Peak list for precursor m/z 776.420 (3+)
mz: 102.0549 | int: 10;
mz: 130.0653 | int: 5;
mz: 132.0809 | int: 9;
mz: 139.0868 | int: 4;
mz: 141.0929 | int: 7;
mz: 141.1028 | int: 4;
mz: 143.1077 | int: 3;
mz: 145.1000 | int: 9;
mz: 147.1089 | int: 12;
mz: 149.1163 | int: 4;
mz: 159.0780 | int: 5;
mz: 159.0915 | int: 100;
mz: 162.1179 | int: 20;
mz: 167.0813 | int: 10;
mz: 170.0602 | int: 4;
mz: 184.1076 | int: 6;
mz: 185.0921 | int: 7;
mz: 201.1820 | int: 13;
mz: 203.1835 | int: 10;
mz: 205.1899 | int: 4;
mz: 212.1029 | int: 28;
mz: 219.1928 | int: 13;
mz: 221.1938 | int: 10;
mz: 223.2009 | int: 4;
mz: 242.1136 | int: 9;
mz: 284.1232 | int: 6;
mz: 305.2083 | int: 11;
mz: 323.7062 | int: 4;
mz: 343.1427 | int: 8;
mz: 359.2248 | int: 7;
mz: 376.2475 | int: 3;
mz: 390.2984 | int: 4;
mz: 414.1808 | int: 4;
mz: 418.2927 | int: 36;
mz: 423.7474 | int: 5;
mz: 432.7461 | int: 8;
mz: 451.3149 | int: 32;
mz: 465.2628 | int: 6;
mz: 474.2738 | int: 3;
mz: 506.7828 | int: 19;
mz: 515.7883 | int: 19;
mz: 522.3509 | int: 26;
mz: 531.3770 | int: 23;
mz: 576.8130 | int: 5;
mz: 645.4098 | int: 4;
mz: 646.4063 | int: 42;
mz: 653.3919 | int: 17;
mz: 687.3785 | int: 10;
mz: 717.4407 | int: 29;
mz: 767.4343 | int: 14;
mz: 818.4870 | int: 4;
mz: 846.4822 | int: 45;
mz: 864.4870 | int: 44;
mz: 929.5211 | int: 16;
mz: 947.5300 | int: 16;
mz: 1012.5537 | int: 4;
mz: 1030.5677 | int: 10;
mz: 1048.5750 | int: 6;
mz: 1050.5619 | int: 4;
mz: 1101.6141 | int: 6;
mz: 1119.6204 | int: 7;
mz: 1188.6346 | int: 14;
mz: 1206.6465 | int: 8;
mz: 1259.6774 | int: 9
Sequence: [+304.2054]-LIDAETTASAWPNMAK[+304.2054] - secure
Calculated mass: 2326.2452 Da
Backbone bonds with an ion: 15 of 15
Observed mass: 2326.238 Da
Fragment annotation: 102.0549 = immonium E; 159.0915 = immonium W; 184.1076 = int PN-CO; 212.1029 = int PN; 305.2083 = whole tag; 343.1427 = int PNM; 390.2984 = a1; 414.1808 = int PNMA; 418.2927 = b1; 432.7461 = y5²⁺; 451.3149 = y1; 522.3509 = y2; 531.3770 = b2; 646.4063 = b3; 653.3919 = y3; 717.4407 = b4; 767.4343 = y4; 818.4870 = a5; 846.4822 = b5; 864.4870 = y5; 929.5211 = b6-H2O; 947.5300 = b6; 1030.5677 = b7-H2O; 1048.5750 = b7; 1050.5619 = y6; 1119.6204 = b8; 1188.6346 = b9-H2O; 1206.6465 = b9; 1259.6774 = b10-H2O

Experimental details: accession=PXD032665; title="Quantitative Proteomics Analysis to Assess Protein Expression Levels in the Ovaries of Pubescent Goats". The specimen is from Capra hircus. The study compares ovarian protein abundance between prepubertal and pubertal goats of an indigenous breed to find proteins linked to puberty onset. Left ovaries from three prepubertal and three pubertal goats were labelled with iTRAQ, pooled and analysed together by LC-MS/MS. The sample: strain: Anhui white goat; material: ovary; itraq mix: prepubertal and pubertal ovaries. Digestion enzyme: trypsin. MS used: Q Exactive HF.